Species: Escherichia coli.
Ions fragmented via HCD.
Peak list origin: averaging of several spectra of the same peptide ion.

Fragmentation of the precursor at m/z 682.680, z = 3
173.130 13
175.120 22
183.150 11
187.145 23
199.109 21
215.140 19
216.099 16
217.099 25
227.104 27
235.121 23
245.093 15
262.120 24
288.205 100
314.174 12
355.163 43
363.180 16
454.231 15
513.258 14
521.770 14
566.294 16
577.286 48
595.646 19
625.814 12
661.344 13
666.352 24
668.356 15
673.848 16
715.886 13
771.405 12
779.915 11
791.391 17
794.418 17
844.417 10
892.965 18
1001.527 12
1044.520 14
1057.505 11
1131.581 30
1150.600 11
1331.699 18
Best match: FNPEQVTVSNDNGKLDIR
Conf.: 99%
Modifications: none | Calculated monoisotopic mass: 2045.0178 Da | Backbone bonds with an ion: 7 of 17 | Residues the ladder does not order: F1-N2, P3-E4, T7-V8, S9-D16
Assignments: 175.120 -> y1 | 199.109 -> int PE-CO | 227.104 -> int PE | 245.093 -> b2-NH3 | 262.120 -> b2 | 288.205 -> y2 | 355.163 -> int PEQ | 454.231 -> int PEQV | 566.294 -> y10^2 | 595.646 -> y16^3 | 666.352 -> y12^2 | 715.886 -> y13^2 | 771.405 -> y14-NH3^2 | 779.915 -> y14^2 | 892.965 -> y16^2 | 1131.581 -> y10 | 1331.699 -> y12